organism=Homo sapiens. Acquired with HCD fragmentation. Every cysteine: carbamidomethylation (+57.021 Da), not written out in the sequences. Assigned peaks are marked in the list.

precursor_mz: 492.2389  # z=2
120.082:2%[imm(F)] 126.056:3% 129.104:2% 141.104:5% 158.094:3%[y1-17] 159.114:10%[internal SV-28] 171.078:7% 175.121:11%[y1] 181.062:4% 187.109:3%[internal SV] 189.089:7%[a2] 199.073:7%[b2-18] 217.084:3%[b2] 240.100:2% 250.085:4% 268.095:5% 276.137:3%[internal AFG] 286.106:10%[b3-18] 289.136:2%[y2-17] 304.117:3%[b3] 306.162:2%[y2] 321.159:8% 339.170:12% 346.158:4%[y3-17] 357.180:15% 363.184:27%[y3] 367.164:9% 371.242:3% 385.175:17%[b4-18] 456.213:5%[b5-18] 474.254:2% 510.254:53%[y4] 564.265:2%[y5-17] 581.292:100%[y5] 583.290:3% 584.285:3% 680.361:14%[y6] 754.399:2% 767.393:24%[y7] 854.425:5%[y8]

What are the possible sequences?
{"ESSVAFGMR": "99%"}

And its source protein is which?
Axonemal dynein light intermediate polypeptide 1 (DNALI1, O14645), residues 169 to 177.

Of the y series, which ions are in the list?
y1, y2, y3, y4, y5, y6, y7 and y8.